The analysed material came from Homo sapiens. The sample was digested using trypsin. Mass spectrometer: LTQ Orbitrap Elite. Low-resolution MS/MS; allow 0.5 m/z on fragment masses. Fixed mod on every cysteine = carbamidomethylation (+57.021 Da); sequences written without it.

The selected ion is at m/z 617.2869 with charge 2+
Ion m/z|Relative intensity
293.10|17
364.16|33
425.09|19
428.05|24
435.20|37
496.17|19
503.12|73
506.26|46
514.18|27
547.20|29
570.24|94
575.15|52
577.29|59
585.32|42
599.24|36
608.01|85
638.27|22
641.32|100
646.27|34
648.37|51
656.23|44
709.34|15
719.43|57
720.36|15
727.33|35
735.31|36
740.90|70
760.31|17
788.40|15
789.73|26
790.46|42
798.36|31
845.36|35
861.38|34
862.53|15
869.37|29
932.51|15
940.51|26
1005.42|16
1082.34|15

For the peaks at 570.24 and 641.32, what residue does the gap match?
Gap: 71.08 | Match: alanine (A) | Residue mass: 71.04

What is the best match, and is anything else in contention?
EVCGFAPYER(+6) (firm)

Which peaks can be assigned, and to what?
* 293.10 = y2-NH3
* 428.05 = b4-H2O
* 503.12 = y8++
* 570.24 = y4
* 575.15 = b5-H2O
* 608.01 = precursor-H2O++
* 641.32 = y5
* 788.40 = y6
* 845.36 = y7
* 1005.42 = y8

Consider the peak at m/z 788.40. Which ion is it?
m/z 788.40 is labelled y6, which refers to the last 6 residues (FAPYER), charge 1+.

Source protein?
Large ribosomal subunit protein eL36 (RPL36, Q9Y3U8), residues 46 to 55.

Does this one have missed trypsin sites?
Zero.